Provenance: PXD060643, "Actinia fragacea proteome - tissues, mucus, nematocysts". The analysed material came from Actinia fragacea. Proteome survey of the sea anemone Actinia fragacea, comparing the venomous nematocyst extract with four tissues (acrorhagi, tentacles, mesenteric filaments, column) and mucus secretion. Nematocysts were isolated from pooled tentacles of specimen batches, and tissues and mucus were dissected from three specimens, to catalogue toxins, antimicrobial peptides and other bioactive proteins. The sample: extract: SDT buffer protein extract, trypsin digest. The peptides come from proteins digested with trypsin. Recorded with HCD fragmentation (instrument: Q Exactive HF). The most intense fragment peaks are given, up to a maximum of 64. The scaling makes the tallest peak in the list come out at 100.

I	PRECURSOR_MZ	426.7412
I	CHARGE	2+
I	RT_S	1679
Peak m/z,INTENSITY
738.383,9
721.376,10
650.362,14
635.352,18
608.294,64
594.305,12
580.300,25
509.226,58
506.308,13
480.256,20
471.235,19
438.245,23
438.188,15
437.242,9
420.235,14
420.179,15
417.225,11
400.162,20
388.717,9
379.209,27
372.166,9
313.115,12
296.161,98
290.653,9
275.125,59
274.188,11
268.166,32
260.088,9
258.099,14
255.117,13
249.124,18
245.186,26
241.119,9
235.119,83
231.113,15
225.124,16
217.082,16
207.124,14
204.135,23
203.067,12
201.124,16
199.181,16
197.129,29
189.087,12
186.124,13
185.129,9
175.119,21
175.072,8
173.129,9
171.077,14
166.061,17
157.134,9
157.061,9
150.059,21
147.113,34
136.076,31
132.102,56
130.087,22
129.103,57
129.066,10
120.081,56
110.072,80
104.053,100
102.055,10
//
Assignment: HHYAVLI - 95%
Mods: none; Formula: C41H61N11O9
Matched peaks: 110.072 is immonium H, 132.102 is y1, 136.076 is immonium Y, 245.186 is y2, 255.117 is b4^2, 275.125 is b2, 372.166 is internal HYA, 420.179 is b3-H2O, 438.188 is b3, 471.235 is internal HYAV, 509.226 is b4, 580.300 is a5, 608.294 is b5, 721.376 is b6